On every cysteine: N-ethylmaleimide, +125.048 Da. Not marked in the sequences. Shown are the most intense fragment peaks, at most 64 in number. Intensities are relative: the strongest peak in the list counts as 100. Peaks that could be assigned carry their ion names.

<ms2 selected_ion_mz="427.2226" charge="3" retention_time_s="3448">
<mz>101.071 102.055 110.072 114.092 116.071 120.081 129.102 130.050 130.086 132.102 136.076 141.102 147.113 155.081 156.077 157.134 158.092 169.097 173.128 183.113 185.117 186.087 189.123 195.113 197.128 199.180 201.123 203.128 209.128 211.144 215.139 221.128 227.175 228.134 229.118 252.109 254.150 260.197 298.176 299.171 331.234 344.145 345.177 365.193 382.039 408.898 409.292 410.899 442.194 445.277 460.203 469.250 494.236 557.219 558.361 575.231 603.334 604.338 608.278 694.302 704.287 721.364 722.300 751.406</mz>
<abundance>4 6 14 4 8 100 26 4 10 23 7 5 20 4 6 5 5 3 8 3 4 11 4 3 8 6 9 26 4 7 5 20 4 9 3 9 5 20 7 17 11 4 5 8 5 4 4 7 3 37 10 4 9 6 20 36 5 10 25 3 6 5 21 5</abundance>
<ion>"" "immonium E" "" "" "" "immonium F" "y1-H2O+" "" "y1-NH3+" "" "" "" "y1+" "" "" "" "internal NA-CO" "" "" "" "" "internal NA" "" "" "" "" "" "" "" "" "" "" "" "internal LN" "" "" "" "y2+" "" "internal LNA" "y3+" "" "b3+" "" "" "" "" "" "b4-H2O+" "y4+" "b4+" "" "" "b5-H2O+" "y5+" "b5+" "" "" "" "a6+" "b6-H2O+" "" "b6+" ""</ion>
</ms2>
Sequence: KSEDDFLNALK
Estimated confidence: near certain
Modified residues: none | Elemental formula: C56H90N14O20 | Mass error: +0.3 ppm | Intensity explained: 55% | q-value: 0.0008 | Protein: Fatty-acid and retinol-binding protein 1 (far-1, P34382) | Residues: 68-78 | Organism: Caenorhabditis elegans | Observed mass: 1278.646 Da | Specificity: one end was not made by the enzyme

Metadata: Material from Caenorhabditis elegans was analysed. Recorded for this sample: material: whole worms; genotype: wild type; time: day 5 of adulthood; extract: diGly (K-ε-GG) peptide enrichment; treatment: vector RNAi (control). Proteins were digested with trypsin. Peptides were fragmented with HCD and the spectra were recorded on Q Exactive HF.